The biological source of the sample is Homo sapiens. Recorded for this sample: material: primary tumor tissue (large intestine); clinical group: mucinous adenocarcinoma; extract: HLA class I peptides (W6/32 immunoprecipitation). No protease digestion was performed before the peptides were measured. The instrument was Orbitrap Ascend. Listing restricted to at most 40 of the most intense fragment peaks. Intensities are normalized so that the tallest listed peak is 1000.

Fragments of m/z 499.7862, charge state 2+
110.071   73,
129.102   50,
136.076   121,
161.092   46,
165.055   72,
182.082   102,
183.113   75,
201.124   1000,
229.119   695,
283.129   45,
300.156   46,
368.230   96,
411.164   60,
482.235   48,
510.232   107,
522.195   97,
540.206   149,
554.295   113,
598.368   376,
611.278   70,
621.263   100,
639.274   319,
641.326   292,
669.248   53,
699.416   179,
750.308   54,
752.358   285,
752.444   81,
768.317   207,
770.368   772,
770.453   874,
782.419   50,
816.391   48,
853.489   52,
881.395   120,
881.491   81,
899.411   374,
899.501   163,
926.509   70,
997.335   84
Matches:
#1 VEATPRQVV (99%)
Modifications: none
Calculated mass: 997.5556 Da
Intensity explained: 47%
Precursor neutral mass: 997.558 Da
Residues whose order the peaks leave open: P5-Q7
Fragment matches: 201.124 a2, 229.119 b2, 300.156 b3, 598.368 y5, 699.416 y6, 752.444 y7-H2O, 770.453 y7, 782.419 b7, 853.489 a8, 881.491 b8, 899.501 y8